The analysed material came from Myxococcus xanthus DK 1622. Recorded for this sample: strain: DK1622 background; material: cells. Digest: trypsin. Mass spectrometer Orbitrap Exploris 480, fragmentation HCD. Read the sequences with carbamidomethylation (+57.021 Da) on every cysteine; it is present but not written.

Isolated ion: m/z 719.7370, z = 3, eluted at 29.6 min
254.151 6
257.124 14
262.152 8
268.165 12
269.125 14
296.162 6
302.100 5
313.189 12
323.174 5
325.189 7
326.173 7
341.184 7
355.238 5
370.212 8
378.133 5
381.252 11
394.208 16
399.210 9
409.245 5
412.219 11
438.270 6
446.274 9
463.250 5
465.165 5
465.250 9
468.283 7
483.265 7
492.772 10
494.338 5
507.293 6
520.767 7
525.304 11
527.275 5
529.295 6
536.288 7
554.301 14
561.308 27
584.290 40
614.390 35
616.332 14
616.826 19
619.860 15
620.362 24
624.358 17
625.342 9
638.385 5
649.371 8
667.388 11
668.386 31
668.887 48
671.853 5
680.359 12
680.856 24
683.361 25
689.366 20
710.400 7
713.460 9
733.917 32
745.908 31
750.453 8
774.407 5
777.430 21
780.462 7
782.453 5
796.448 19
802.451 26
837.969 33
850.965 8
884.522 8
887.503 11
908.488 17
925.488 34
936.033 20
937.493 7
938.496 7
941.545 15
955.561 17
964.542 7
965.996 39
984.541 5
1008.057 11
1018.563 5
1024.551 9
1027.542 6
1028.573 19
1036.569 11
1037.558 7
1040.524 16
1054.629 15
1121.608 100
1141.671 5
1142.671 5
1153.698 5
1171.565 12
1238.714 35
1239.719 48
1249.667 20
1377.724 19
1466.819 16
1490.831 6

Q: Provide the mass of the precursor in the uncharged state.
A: Result 2156.189 Da; calc: (m/z − 1.00728) × 3.

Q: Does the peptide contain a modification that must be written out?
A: No reportable modification.

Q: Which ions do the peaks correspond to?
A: 254.151 is internal GPV, 257.124 is internal QQ, 262.152 is y2, 268.165 is internal PVA, 269.125 is b4-H2O, 325.189 is internal QPV, 326.173 is internal PVE, 341.184 is internal SGPV, 370.212 is internal IQQ, 381.252 is internal PVAL, 399.210 is y3, 463.250 is y8 2+, 465.250 is b6-H2O, 494.338 is internal PVALI, 527.275 is y4, 536.288 is b7-H2O, 561.308 is y10 2+, 584.290 is y5, 616.332 is y11-H2O 2+, 616.826 is y11-NH3 2+, 625.342 is y11 2+, 649.371 is b8-H2O, 680.359 is y12-H2O 2+, 680.856 is y12-NH3 2+, 683.361 is y6, 689.366 is y12 2+, 745.908 is y13 2+, 780.462 is b9, 796.448 is y7, 802.451 is y14 2+, 837.969 is y15 2+, 887.503 is y16 2+, 925.488 is y8, 936.033 is y17 2+, 964.542 is y18 2+, 1008.057 is y19 2+, 1018.563 is b11-H2O, 1024.551 is y9, 1121.608 is y10, 1249.667 is y11, 1377.724 is y12

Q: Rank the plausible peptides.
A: AASGPVALIQQPVELVGQHSR [strong]

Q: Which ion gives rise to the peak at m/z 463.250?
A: That's y8 2+ at m/z 463.250, in other words the last 8 residues (ELVGQHSR), charge 2+.

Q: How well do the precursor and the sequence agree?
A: Calculation gives m/z 719.7307, hence an error of +8.8 ppm.